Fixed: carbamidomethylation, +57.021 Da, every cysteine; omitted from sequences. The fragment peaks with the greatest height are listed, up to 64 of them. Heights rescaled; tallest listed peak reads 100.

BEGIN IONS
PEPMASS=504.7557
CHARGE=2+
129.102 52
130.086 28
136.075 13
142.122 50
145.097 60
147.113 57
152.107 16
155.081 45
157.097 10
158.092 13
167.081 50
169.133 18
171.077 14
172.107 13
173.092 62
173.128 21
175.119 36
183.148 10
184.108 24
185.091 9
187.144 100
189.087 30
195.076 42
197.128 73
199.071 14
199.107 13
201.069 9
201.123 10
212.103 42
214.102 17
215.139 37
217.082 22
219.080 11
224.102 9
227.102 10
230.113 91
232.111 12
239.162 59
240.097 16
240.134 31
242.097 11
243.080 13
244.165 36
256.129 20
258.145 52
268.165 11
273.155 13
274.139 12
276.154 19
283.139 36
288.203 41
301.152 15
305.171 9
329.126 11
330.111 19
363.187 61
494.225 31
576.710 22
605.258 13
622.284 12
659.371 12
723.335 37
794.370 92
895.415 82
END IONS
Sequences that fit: {"ITATQMSEK": "99%"}
PTMs: none | Precursor error: +1.1 ppm | Bond coverage: 8 of 8 | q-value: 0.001 | Protein match: dihydropyrimidinase (MGAL_10B083983, A0A8B6H9E3)
Fragment ions:
187.144 a2
794.370 y7
895.415 y8
197.128 b2-18
363.187 y3
147.113 y1
129.102 y1-18
258.145 y2-18
723.335 y6
215.139 b2
283.139 internal ATQ-18
494.225 y4
130.086 y1-17
256.129 internal TAT-18
276.154 y2
301.152 internal ATQ
605.258 y5-17
622.284 y5
274.139 internal TAT
268.165 b3-18

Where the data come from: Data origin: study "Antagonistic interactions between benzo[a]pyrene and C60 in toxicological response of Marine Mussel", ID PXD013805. Biological source: Mytilus galloprovincialis. Digestive gland homogenised in RIPA buffer; 100 µg protein digested by FASP with trypsin, STAGE-tip cleanup; nano RSLC separation, positive ESI on Orbitrap Velos Pro, data-dependent top-10 CID, label-free. Conditions of this sample: material: digestive gland. Protein digestion was performed with trypsin. Data acquired on LTQ Orbitrap Velos.